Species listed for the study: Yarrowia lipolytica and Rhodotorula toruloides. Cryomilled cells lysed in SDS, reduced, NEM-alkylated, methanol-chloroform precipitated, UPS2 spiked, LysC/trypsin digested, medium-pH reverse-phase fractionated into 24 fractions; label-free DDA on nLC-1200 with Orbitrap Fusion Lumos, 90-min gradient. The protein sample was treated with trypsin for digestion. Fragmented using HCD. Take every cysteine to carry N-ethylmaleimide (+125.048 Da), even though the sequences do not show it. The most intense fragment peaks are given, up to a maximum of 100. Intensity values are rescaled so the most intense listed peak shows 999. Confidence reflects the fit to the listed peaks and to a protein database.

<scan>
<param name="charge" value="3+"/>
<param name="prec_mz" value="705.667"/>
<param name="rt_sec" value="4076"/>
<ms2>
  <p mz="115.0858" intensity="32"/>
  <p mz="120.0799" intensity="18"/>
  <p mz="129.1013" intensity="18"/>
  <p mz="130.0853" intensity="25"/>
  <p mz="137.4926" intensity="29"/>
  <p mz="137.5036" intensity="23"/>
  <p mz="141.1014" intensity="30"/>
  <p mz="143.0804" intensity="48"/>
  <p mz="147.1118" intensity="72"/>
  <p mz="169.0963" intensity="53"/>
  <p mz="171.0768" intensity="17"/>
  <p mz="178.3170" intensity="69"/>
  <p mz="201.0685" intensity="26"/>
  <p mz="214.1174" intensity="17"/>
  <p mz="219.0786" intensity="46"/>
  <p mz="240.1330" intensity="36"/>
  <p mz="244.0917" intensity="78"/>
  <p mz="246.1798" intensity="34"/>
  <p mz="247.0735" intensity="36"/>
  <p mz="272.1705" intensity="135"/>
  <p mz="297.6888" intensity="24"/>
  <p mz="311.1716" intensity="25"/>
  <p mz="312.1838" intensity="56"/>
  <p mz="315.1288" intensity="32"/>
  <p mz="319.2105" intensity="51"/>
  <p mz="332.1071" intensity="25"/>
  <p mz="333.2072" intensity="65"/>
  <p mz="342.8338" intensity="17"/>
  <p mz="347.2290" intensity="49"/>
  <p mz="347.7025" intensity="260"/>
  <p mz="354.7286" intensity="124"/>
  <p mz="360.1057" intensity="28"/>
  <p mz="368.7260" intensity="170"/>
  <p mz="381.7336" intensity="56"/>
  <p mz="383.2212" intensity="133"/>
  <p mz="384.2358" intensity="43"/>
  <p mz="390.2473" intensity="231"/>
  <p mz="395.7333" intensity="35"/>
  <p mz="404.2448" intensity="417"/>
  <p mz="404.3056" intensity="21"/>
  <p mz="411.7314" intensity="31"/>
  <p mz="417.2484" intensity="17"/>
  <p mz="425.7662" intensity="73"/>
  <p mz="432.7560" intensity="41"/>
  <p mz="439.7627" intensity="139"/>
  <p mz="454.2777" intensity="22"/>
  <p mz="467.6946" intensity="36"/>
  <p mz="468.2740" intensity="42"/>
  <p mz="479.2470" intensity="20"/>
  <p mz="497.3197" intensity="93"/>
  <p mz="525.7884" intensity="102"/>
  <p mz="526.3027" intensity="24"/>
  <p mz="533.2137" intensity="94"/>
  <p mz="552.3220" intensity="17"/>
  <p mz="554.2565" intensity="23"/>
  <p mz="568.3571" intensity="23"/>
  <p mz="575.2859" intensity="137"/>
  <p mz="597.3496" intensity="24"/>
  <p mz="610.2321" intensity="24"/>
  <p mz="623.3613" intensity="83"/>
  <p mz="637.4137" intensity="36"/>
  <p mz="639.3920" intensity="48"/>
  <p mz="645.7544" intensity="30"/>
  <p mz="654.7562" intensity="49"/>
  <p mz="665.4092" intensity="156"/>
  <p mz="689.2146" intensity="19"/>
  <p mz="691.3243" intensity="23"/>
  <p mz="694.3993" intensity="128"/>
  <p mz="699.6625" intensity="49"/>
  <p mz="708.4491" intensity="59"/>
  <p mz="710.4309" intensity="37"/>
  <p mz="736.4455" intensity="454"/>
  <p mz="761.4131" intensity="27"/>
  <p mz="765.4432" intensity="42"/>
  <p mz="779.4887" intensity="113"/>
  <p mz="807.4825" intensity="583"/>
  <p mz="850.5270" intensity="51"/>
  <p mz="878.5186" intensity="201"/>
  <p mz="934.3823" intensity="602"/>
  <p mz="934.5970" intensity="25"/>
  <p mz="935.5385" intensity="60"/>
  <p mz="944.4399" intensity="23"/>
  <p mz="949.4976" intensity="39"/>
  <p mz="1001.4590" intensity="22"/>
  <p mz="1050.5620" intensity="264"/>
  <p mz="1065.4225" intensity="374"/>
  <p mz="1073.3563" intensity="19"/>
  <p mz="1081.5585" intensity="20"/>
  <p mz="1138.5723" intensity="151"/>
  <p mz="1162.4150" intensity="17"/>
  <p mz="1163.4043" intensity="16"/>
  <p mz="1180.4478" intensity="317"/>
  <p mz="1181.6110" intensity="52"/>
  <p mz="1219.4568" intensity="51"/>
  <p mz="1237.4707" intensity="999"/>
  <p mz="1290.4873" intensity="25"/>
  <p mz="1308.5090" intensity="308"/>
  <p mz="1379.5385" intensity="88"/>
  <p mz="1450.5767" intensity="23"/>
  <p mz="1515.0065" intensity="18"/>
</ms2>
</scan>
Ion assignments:
- y1 +K, 147.1118
- y2 +V, 246.1798
- y3 +T, 347.2290
- y4 +C, 575.2859
- y6 +CM, 934.3823
- y6²⁺, 467.6946
- y7 +M, 1065.4225
- y7²⁺, 533.2137
- y8 +D, 1180.4478
- y9 +G, 1237.4707
- y10 +A, 1308.5090
- y10²⁺, 654.7562
- y11 +A, 1379.5385
- y12 +A, 1450.5767
- y16²⁺, 944.4399
- y17²⁺ +N, 1001.4590
- b3 +LNR, 384.2358
- b4 +L, 497.3197
- b5²⁺ +P, 297.6888
- b6 +A, 665.4092
- b6²⁺, 333.2072
- b7 +A, 736.4455
- b7²⁺, 368.7260
- b8 +A, 807.4825
- b8²⁺, 404.2448
- b9 +A, 878.5186
- b9²⁺, 439.7627
- b10 +G, 935.5385
- b10²⁺, 468.2740
- b11 +D, 1050.5620
- b11²⁺, 525.7884
- b12 +M, 1181.6110
- y1-H2O, 129.1013
- y1-NH3, 130.0853
- y9-H2O, 1219.4568
- y9-H2O²⁺, 610.2321
- y10-H2O, 1290.4873
- y10-H2O²⁺, 645.7544
- b8-NH3²⁺, 395.7333
- a6, 637.4137
- a7, 708.4491
- a8, 779.4887
- a9, 850.5270
- precursor-H2O³⁺, 699.6625
- internal AA-CO, 115.0858
- internal PA-CO, 141.1014
- internal AA, 143.0804
- internal PA, 169.0963
- internal AAA, 214.1174
- internal DM-CO, 219.0786
- internal PAA, 240.1330
- internal AGD, 244.0917
- internal DM, 247.0735
- internal PAAA, 311.1716
- internal AAGD, 315.1288
- internal MC-CO, 332.1071
- internal MC, 360.1057
Best candidate: LNRLPAAAAGDMCMCTVK (99%)
Molecular formula: C88H147N25O27S4
Matched intensity: 76%
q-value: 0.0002
From protein: 60S ribosomal protein l23 (FGENESH: predicted gene_9.274, A0A061AUT5)
Protein's organism: Rhodotorula toruloides
Precursor neutral mass: 2113.979 Da
Order taken from the database: C13-M14